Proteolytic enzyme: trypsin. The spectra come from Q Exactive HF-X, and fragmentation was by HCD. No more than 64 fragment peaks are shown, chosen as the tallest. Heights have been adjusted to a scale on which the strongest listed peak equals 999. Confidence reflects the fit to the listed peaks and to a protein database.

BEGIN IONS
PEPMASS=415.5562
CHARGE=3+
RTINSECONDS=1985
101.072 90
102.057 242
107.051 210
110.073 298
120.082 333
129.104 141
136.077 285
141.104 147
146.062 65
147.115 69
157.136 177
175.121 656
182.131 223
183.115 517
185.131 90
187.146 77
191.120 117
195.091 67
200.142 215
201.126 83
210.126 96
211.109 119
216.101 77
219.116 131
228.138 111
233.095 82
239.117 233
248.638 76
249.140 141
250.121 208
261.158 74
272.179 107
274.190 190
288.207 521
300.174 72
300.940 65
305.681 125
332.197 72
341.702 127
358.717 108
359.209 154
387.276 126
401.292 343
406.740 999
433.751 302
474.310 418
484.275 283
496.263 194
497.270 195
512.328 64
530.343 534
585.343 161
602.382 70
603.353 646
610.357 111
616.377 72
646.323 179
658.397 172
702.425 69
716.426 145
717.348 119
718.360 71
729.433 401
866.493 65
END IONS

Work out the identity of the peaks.
175.12 y1, 288.21 y2, 729.43 y6, 401.29 y3, 433.75 y7++, 110.07 imm H, 136.08 imm Y, 484.28 y8++, 102.06 imm E, 250.12 a2, 658.40 y5, 101.07 imm Q, 866.49 y7, 512.33 y4-H2O

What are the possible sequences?
NYTHAQELIR, almost certain
Probably co-isolated: QVESLVR, 2+, precursor 415.75. Ions: 228.14 b2, 274.19 y2, 387.28 y3, 474.31 y4, 603.35 y5, 702.43 y6